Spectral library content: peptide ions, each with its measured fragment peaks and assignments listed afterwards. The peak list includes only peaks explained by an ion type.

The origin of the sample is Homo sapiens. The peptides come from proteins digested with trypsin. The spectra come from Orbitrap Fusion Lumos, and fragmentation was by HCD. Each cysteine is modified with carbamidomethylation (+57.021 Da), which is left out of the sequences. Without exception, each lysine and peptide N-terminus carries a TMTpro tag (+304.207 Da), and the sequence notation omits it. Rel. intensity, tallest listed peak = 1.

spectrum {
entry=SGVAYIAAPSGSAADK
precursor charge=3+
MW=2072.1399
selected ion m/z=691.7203
ProductMz	RelativeIntensity	label
136.076	0.36	imm. Y
185.092	0.07	int PS
451.320	0.28	y1+
518.783	0.24	y8++
548.336	0.15	b3+
554.301	0.08	y9++
566.347	0.23	y2+
619.374	0.63	b4+
637.385	0.31	y3+
708.421	0.16	y4+
754.441	0.10	a5+
782.437	1.00	b5+
852.473	0.11	y6+
895.521	0.27	b6+
939.504	0.13	y7+
966.558	0.31	b7+
1036.558	0.57	y8+
1037.589	0.20	b8+
1178.635	0.06	y10+
}
Chance of being right: 0.99